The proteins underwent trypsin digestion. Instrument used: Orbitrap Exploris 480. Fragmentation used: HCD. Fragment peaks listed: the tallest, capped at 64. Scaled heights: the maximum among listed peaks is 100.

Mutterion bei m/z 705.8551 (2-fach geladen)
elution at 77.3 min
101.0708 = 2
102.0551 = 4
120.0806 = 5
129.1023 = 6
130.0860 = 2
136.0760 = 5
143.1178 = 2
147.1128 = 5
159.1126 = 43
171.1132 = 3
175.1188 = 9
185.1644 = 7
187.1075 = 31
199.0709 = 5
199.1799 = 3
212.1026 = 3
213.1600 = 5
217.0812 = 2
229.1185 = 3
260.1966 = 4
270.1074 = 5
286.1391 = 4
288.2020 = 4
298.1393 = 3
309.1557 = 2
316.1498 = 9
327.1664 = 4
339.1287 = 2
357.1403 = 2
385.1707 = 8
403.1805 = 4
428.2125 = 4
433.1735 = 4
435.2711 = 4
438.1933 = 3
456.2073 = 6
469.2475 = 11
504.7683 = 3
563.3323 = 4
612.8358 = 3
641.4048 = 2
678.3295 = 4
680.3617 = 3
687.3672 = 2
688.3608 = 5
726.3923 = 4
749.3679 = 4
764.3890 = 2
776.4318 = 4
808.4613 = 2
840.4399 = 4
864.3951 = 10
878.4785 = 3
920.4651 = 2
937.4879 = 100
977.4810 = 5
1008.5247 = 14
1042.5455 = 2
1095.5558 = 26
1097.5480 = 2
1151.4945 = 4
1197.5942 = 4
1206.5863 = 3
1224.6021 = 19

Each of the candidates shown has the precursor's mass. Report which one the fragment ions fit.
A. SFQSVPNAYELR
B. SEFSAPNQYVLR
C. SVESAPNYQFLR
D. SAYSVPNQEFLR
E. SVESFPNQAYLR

C = SVESAPNYQFLR.

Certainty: 99%
Interpreted peaks:
* 937.49 = y(7)
* 159.11 = a(2)
* 187.11 = b(2)
* 1095.56 = y(9)
* 1224.60 = y(10)
* 1008.52 = y(8)
* 469.25 = y(7)^2
* 316.15 = b(3)
* 175.12 = y(1)
* 385.17 = b(4)-H2O
* 456.21 = b(5)-H2O
* 136.08 = Y immonium
* 120.08 = F immonium
* 199.07 = internal ES-H2O
* 840.44 = y(6)
* 288.20 = y(2)
* 403.18 = b(4)
* 102.06 = E immonium
* 726.39 = y(5)
* 563.33 = y(4)
* 435.27 = y(3)
* 298.14 = b(3)-H2O
* 504.77 = y(8)^2
* 212.10 = internal PN
* 229.12 = internal VE
* 1206.59 = y(10)-H2O
* 920.47 = y(7)-NH3
* 217.08 = internal ES
* 101.07 = Q immonium